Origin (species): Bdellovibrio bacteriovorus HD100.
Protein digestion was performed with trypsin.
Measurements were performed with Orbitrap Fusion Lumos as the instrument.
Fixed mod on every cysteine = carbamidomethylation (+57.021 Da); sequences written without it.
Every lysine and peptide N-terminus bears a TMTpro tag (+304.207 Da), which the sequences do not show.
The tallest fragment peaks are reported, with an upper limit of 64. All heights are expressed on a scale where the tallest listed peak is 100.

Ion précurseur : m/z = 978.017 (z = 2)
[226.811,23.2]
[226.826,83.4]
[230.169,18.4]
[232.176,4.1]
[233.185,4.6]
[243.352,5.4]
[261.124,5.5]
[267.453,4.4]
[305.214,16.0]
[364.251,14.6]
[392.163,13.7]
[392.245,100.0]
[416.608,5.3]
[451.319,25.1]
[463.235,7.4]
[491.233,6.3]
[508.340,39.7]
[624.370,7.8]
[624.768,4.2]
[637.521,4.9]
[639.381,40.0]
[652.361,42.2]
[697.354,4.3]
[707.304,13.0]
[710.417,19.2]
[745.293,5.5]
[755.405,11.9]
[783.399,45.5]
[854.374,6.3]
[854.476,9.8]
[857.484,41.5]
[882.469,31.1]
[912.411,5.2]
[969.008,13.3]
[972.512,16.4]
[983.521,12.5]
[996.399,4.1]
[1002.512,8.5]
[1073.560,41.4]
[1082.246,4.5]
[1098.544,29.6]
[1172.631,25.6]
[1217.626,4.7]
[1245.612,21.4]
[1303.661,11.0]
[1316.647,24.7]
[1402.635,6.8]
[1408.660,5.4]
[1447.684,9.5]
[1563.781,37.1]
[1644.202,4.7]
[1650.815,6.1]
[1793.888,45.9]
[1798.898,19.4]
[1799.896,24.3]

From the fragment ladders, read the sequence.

With m/z 978.017 and charge 2+, the precursor has a neutral mass of 1954.019 Da.

Reading from the C-terminal end, the y series starts at water plus a proton (19.018):
y1 451.319: +432.301 = K(+304.21)
y2 508.340: +57.021 = G
y3 639.381: +131.041 = M
y4 710.417: +71.036 = A
y5 857.484: +147.067 = F
y6 972.512: +115.028 = D
y7 1073.560: +101.048 = T
y8 1172.631: +99.071 = V
y9 1303.661: +131.030 = M
y11 1563.781: +260.120 = a gap, perhaps L/I + M(+15.99), or P + Y
Step from the final y ion to the whole peptide (MH+): 391.25 = S with the terminal +304.21

b ladder (N-terminus first), start = proton (1.007):
b1 392.245: +391.238 = S with the terminal +304.21
b3 652.361: +260.116 = a gap, perhaps L/I + M(+15.99), or P + Y
b4 783.399: +131.038 = M
b5 882.469: +99.070 = V
b6 983.521: +101.052 = T
b7 1098.544: +115.023 = D
b8 1245.612: +147.068 = F
b9 1316.647: +71.035 = A
b10 1447.684: +131.037 = M
Last b -> MH+ - H2O (whole peptide): 489.33 = a gap, perhaps G + K(+304.21)

From these steps alone: S[260.116 Da]MVTDFAMGK.

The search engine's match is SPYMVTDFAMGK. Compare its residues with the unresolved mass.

- PY: calculated 260.116, observed 260.116
The peptide's calculated mass is 1954.019 Da.

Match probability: 99%
Assignments: y1 (451.319), y2 (508.340), y3 (639.381), y4 (710.417), y5 (857.484), y6 (972.512), y7 (1073.560), y8 (1172.631), y9 (1303.661), y11 (1563.781), b1 (392.245), b3 (652.361), b4 (783.399), b5 (882.469), b6 (983.521), b7 (1098.544), b8 (1245.612), b9 (1316.647), b10 (1447.684), a1 (364.251), a3 (624.370), a4 (755.405), a5 (854.476), prec-H2O²⁺ (969.008), int(PY) (261.124), int(PYM) (392.163), int(PYMV) (491.233), int(PYMVTD) (707.304), tag ion (305.214)